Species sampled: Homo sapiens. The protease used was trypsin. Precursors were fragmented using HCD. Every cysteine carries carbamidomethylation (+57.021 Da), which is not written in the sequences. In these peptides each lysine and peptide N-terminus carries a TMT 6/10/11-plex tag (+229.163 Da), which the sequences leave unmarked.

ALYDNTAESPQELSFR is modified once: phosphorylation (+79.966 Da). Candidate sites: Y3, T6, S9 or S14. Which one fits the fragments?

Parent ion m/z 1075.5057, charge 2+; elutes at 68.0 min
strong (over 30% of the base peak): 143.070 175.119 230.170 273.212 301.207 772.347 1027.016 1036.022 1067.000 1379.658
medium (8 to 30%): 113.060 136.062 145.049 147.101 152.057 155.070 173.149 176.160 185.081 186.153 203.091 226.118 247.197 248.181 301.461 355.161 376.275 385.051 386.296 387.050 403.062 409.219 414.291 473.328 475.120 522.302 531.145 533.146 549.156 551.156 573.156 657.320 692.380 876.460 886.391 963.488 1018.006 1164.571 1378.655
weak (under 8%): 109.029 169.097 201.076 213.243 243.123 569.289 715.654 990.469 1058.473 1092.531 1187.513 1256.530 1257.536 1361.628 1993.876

The site is Y3, that is, ALY[+79.9663]DNTAESPQELSFR. A modification at Y3 accounts for b(4)+ at 772.347, b(5)+ at 886.391 and y(12)+ at 1378.655, whereas one at T6 does not. When tested against b(4)+ at 772.347, y(8)+ at 963.488 and y(12)+ at 1378.655, the placement at Y3 holds and the placement at S9 does not. For b(4)+ at 772.347, y(7)+ at 876.460 and y(8)+ at 963.488, Y3 gives a match and placement on S14 gives none.

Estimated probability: 99%
Marked peaks:
mz,ion
230.170,cleaved tag
301.207,b(1)+
175.119,y(1)+
772.347,b(4)+
273.212,a(1)+
414.291,b(2)+
963.488,y(8)+
876.460,y(7)+
522.302,y(4)+
409.219,y(3)+
1378.655,y(12)+
886.391,b(5)+
386.296,a(2)+
355.161,internal-PQE
657.320,b(3)+
1257.536,b(9)-H2O+ isotope
1256.530,b(9)-H2O+
1092.531,y(9)+
1361.628,y(12)-NH3+
1058.473,b(7)+
1187.513,b(8)+